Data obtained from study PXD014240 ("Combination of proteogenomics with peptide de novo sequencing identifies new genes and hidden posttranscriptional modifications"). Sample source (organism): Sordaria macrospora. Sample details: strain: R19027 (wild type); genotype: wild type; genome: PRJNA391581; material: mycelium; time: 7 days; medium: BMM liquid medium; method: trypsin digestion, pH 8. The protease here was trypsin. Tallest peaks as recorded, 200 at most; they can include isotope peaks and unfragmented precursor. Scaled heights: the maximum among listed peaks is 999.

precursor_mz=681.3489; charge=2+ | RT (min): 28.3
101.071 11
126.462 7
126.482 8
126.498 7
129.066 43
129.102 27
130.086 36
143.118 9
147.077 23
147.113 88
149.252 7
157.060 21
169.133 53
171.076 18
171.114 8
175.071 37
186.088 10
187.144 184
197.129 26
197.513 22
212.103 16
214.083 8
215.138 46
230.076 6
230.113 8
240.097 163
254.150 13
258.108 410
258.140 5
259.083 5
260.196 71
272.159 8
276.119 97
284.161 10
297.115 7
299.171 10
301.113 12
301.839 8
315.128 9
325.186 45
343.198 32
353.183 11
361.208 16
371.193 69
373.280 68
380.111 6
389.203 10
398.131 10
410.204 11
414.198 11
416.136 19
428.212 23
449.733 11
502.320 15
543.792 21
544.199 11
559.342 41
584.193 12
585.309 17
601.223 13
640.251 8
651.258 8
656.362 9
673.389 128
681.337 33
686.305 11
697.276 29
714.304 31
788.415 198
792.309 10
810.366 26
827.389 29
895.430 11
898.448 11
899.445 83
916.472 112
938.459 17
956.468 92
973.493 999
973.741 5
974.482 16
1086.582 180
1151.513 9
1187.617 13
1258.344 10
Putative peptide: SSTIGQDNGEILK
Conf.: near certain, 99%
PTMs: none; Elemental formula: C56H96N16O23; Calculated monoisotopic mass: 1360.6834 Da; Mass error: -0.1 ppm; Matched intensity: 80%; Bonds covered: 11 of 12; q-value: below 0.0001; Source protein: V-type proton ATPase subunit C (SMACR_08457, A0A8S8ZI23); Species: Sordaria macrospora; Neutral mass: 1360.683 Da; Order not fixed by the main ion series: none
Assigned peaks: 973.493: y9, 258.108: b3-18, 788.415: y7, 187.144: TI-28 internal, 1086.582: y10, 673.389: y6, 916.472: y8, 276.119: b3, 956.468: y9-17, 147.113: y1, 899.445: y8-17, 260.196: y2, 371.193: b4-18, 373.280: y3, 215.138: TI internal, 559.342: y5, 175.071: b2, 130.086: y1-17, 129.102: y1-18, 197.129: TI-18 internal, 147.077: a2, 428.212: b5-18, 543.792: y10(2+), 157.060: b2-18, 585.309: y11-18(2+), 361.208: a4, 502.320: y4, 1187.617: y11, 254.150: TIG-18 internal, 301.113: GQD internal, 414.198: IGQD internal, 449.733: y8-18(2+), 101.071: imm(Q), 389.203: b4, 299.171: IGQ internal, 186.088: GQ internal, 656.362: y6-17, 143.118: IG-28 internal, 171.114: IG internal, 272.159: TIG internal, 230.076: DN internal